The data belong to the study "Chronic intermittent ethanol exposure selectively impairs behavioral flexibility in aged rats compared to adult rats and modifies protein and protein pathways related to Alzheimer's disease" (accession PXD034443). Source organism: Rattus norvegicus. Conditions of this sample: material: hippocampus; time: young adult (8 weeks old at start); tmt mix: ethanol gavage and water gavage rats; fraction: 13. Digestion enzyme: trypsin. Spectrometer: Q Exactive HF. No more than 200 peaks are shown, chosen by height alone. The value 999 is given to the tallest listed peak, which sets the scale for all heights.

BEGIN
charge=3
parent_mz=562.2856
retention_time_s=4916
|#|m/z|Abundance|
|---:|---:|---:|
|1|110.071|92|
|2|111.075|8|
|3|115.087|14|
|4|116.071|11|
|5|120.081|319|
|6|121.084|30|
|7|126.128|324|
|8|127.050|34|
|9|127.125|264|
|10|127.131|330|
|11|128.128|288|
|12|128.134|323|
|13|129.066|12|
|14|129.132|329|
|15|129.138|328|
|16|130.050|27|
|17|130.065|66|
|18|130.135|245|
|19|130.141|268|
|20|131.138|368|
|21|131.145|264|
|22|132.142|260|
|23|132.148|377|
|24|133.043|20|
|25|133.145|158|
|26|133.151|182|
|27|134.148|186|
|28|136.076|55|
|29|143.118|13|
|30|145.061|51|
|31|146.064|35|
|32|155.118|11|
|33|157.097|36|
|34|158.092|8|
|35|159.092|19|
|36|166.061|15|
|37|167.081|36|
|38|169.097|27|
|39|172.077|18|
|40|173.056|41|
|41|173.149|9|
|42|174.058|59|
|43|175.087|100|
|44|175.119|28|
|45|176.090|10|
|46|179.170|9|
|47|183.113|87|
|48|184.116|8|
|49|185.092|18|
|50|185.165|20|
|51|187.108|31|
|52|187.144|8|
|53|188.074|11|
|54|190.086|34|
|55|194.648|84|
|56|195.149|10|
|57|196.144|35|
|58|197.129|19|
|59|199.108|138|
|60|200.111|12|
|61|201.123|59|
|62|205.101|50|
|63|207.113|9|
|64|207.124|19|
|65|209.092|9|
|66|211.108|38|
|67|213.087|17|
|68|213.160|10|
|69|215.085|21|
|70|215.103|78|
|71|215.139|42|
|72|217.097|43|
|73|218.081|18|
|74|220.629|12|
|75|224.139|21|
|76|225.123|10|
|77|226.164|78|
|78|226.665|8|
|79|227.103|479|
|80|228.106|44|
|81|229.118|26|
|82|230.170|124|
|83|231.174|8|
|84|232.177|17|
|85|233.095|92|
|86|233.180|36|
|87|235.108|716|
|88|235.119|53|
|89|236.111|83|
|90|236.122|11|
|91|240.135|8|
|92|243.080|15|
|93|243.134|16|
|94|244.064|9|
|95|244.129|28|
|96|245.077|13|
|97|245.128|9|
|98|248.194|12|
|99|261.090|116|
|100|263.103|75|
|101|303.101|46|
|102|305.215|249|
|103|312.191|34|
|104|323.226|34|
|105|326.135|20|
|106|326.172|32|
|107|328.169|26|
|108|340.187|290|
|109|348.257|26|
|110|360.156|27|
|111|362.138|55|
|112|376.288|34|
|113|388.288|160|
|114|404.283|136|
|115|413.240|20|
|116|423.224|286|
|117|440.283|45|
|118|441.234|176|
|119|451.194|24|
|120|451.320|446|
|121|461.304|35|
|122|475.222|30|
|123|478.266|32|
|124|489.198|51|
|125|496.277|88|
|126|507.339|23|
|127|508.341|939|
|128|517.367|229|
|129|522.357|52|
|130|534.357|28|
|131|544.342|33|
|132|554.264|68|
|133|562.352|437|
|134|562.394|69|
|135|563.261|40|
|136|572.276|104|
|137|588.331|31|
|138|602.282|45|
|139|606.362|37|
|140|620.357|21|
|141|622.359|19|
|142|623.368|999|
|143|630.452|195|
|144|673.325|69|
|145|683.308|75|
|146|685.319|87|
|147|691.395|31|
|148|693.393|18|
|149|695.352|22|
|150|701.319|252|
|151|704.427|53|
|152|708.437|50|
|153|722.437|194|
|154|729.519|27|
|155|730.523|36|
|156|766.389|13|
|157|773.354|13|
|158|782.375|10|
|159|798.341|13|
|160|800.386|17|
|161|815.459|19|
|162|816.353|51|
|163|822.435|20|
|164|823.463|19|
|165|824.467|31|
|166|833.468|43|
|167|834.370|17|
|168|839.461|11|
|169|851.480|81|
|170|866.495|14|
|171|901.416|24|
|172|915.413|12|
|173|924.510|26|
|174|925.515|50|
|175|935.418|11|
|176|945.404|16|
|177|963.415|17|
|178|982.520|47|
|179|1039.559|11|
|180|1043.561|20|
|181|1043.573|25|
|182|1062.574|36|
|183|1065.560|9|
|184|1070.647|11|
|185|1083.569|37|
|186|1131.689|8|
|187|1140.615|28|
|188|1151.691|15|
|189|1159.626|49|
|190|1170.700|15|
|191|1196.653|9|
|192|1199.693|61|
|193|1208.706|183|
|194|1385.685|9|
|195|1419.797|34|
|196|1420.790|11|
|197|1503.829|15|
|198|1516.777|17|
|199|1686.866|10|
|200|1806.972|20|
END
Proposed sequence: DFPELTMEVDGK[+304.2071]
Confidence: high
Other contenders: none
Elemental formula: C68[13C]7H118N14[15N]2O25S
Monoisotopic mass: 1683.8350 Da
Precursor error: -0.0 ppm
Intensity explained: 70%
Cleavages seen: 10 of 11
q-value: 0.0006
Organism: Rattus norvegicus
Neutral mass: 1683.835 Da
Fragment assignments: 120.081 (immonium F); 121.084 (immonium F M+1); 126.128 (reporter); 127.125 (reporter); 127.131 (reporter); 128.128 (reporter); 128.134 (reporter); 129.132 (reporter); 129.138 (reporter); 130.135 (reporter); 130.141 (reporter); 131.138 (reporter); 131.145 (reporter); 132.142 (reporter); 132.148 (reporter); 133.145 (reporter); 133.151 (reporter); 134.148 (reporter); 145.061 (internal-DG-CO); 173.056 (internal-DG); 187.108 (internal-VD-CO); 187.144 (internal-LT-CO); 197.129 (internal-LT-H2O); 199.108 (internal-PE-CO); 200.111 (internal-PE-CO M+1); 201.123 (internal-EV-CO); 205.101 (internal-TM-CO); 209.092 (internal-PE-H2O); 211.108 (internal-EV-H2O); 215.085 (internal-TM-H2O); 215.103 (internal-VD); 215.139 (internal-LT); 225.123 (internal-EL-H2O); 226.164 (y1(2+)); 226.665 (y1(2+) M+1); 227.103 (internal-PE); 228.106 (internal-PE M+1); 229.118 (internal-EV); 233.095 (internal-TM); 235.108 (a2); 236.111 (a2 M+1); 243.080 (internal-ME-H2O); 243.134 (internal-EL); 245.128 (internal-FP); 261.090 (internal-ME); 263.103 (b2); 305.215 (cleaved tag); 312.191 (y3(2+)); 340.187 (internal-PEL); 360.156 (b3); 362.138 (internal-TME); 441.234 (internal-PELT); 451.320 (y1); 475.222 (internal-ELTM); 489.198 (b4); 508.341 (y2); 572.276 (internal-PELTM); 602.282 (b5); 623.368 (y3); 685.319 (b6-H2O); 701.319 (internal-PELTME); 704.427 (y4-H2O); 722.437 (y4); 816.353 (b7-H2O); 833.468 (y5-H2O); 834.370 (b7); 851.480 (y5); 935.418 (a8); 945.404 (b8-H2O); 963.415 (b8); 982.520 (y6); 1065.560 (y7-H2O); 1083.569 (y7); 1196.653 (y8)